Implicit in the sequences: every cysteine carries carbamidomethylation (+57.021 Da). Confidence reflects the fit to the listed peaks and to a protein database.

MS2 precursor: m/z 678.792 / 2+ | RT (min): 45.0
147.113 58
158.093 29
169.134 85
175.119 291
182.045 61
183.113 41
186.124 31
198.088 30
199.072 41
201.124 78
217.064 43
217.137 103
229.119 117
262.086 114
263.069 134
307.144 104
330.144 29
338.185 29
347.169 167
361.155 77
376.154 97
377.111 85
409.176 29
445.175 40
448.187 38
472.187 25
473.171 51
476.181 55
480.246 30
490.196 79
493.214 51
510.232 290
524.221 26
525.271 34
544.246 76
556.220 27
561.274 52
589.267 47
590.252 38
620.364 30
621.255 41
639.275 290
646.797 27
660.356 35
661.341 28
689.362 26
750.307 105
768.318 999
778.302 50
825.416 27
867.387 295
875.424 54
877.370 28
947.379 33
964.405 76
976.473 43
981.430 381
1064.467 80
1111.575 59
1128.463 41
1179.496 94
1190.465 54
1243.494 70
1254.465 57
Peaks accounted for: 175.119 y1, 347.169 y3, 510.232 y4, 639.275 y5, 768.318 y6, 867.387 y7, 981.430 y8, 1128.463 y9, 1243.494 y10, 229.119 b2, 376.154 b3, 490.196 b4, 589.267 b5, 158.093 y1-17, 330.144 y3-17, 750.307 y6-18, 964.405 y8-17, 1064.467 y9-64, 556.220 y9-17^2+, 1179.496 y10-64, 472.187 b4-18, 473.171 b4-17, 525.271 b5-64, 201.124 a2, 561.274 a5, 646.797 prec-64^2+, 262.086 internal-M[Oxidation]N, 263.069 internal-DM[Oxidation], 361.155 internal-M[Oxidation]NV, 377.111 internal-DM[Oxidation]N, 476.181 internal-DM[Oxidation]NV
Likeliest peptide: LDM[Oxidation]NVEEYGDR - very strong, 99%
Modified residues: oxidation on M3
Chemical formula: C55H85N15O23S
Theoretical neutral mass: 1355.5663 Da
Cleavages seen: 9 of 10
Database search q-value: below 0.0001
Observed mass: 1355.569 Da

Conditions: Organism of origin: Bombyx mori. Digested with trypsin. The spectra come from Orbitrap Exploris 480, and fragmentation was by HCD.